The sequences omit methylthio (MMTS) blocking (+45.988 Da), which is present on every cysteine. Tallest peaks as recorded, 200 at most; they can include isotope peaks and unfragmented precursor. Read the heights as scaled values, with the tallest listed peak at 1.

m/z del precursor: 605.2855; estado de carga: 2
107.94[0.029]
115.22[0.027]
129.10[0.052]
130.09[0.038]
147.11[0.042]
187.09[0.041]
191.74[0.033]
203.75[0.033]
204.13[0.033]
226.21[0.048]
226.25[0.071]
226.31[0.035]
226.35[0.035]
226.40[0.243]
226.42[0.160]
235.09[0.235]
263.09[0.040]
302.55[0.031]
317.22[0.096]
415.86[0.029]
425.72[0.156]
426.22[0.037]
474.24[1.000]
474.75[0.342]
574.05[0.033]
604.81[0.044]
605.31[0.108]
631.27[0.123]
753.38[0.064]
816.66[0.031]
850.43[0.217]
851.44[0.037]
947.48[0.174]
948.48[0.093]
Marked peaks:
ion	m/z
y1 +K	147.11
y2 +G	204.13
y3 +L	317.22
y7	753.38
y8 +P	850.43
y8²⁺	425.72
y9 +P	947.48
y9²⁺	474.24
b2 +CI	263.09
y1-H2O	129.10
y1-NH3	130.09
a2	235.09
internal PPSYAD	631.27
y8²⁺+i	426.22
y9²⁺+i	474.75
y8+i	851.44
Proposed peptide: CIPPSYADLGK (0.99)
Molecular formula: C53H84N12O16S2
Precursor error: -0.4 ppm
Explained intensity: 71%
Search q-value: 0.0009
Protein's organism: Homo sapiens
Neutral mass: 1208.556 Da
Order taken from the database: C1-I2, S5-D8

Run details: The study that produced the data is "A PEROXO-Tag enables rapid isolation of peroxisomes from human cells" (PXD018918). Species: Homo sapiens. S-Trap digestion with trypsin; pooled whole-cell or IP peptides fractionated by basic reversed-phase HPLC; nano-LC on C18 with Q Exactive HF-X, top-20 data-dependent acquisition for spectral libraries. Peptides were generated by digestion with trypsin. Acquired on Q Exactive HF-X.